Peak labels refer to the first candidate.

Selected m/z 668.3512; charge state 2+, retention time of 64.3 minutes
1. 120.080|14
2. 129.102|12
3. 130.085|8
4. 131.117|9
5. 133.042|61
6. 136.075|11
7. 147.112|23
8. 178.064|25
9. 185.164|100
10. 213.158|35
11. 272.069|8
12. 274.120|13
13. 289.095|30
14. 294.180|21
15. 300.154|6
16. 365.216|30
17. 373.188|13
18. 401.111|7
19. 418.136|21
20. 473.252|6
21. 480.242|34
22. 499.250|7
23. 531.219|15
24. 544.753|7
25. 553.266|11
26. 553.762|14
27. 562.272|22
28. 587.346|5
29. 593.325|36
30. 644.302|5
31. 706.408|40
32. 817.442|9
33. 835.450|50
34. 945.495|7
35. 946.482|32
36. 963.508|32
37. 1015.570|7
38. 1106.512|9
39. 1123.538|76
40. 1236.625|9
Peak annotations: {"immonium F": 120.080, "y1-18": 129.102, "y1-17": 130.085, "immonium C(cam)": 133.042, "y1": 147.112, "a2": 185.164, "b2": 213.158, "LC(+57.02) internal": 274.120, "C(+57.02)Q internal": 289.095, "y2": 294.180, "LDA internal": 300.154, "y3": 365.216, "b3": 373.188, "C(+57.02)QE internal": 418.136, "y8-18^2+": 473.252, "y4": 480.242, "LC(+57.02)QE internal": 531.219, "y9-18^2+": 553.266, "y9-17^2+": 553.762, "y9^2+": 562.272, "y5": 593.325, "y6": 706.408, "y7-18": 817.442, "y7": 835.450, "y8-18": 945.495, "y8-17": 946.482, "y8": 963.508, "y9-17": 1106.512, "y9": 1123.538, "y10": 1236.625}
Possible identities:
* VLC(+57.02)QELLDAFK	almost certain, 99%
Mass error: -1.9 ppm | Cleavages seen: 10 of 10 | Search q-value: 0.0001 | Stretches of unproven order: none

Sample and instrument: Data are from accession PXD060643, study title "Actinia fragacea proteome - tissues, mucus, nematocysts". Sampled organism(s): Actinia fragacea. Sample details: extract: SDT buffer protein extract, trypsin digest. Digestion of the proteins employed trypsin. Fragmentation: HCD; instrument: Q Exactive HF.